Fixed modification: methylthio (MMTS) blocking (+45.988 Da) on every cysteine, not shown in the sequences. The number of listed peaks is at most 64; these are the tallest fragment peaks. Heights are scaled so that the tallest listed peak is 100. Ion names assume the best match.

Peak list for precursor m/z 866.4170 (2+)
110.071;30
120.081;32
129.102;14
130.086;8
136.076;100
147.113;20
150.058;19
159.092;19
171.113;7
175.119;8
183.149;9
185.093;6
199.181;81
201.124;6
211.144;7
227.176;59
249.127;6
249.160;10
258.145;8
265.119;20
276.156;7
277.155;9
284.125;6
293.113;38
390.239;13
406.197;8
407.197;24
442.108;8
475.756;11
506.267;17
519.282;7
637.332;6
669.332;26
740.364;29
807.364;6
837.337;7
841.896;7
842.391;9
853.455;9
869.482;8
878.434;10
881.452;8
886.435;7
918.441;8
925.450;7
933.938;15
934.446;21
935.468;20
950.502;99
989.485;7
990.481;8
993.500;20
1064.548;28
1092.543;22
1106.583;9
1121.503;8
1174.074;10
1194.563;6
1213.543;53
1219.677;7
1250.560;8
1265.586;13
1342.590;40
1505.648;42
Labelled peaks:
y1 +K	147.113
y2 +E	276.156
y3 +M	407.197
y4 +V	506.267
y5 +Y	669.332
y6 +A	740.364
y7 +I	853.455
y8 +P	950.502
y8^2+	475.756
y9 +N	1064.548
y10 +C	1213.543
y11 +E	1342.590
y12 +Y	1505.648
b2 +LL	227.176
b3 +Y	390.239
b4 +E	519.282
y1-H2O	129.102
y1-NH3	130.086
y2-H2O	258.145
a2	199.181
internal-PI-CO	183.149
internal-PI	211.144
internal-LY-CO	249.160
internal-YE-CO	265.119
internal-LY	277.155
internal-YE	293.113
internal-LYE	406.197
internal-YEC	442.108
imm Y	136.076
Peptide: LLYECNPIAYVMEK
Match probability: 99%
Other possibilities: nothing close
Monoisotopic mass: 1730.8082 Da
Error: +6.5 ppm
Matched intensity: 67%
Backbone bonds with an ion: 12 of 13
Protein's organism: Rattus norvegicus
Neutral mass: 1730.819 Da
Order not shown by the fragments: none

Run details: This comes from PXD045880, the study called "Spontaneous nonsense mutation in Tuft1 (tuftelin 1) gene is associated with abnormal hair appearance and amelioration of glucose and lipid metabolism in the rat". Sample source (organism): Rattus norvegicus. Sample details: strain: BXH6 recombinant inbred; material: liver; genotype: wild type. The proteins were cleaved with trypsin. The fragmentation method was HCD, and the measurements were made on Orbitrap Exploris 480.